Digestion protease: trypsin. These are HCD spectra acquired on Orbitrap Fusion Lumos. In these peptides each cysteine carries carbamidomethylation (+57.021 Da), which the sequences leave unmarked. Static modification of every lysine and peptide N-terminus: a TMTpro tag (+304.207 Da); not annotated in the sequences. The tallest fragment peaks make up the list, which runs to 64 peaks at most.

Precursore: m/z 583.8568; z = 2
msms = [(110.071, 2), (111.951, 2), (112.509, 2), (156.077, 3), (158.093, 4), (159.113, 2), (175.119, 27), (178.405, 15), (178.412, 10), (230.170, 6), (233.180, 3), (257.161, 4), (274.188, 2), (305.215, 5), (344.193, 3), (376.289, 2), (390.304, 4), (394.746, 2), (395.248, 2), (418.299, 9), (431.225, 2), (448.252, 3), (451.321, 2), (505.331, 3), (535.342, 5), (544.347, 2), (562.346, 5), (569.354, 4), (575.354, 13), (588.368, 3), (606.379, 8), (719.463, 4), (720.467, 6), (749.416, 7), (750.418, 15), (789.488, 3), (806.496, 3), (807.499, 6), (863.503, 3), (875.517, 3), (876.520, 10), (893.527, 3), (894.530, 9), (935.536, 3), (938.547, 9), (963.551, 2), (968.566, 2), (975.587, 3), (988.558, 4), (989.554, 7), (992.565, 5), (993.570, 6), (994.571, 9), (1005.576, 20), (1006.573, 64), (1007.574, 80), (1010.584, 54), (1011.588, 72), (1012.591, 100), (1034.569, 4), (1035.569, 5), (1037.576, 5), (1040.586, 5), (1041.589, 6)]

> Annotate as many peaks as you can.
y1+ at 175.119, y2+ at 274.188, y4+ at 448.252, y7+ at 749.416, b1+ at 418.299, b2+ at 505.331, b3+ at 606.379, b4+ at 719.463, b5+ at 806.496, b6+ at 893.527, y1-NH3+ at 158.093, y2-NH3+ at 257.161, y3-NH3+ at 344.193, y4-NH3+ at 431.225, b3-H2O+ at 588.368, b6-H2O+ at 875.517, a1+ at 390.304, tag ion at 305.215

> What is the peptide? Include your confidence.
ISTISSVR
Est. probability: 99%

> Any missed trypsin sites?
Missed sites: 0.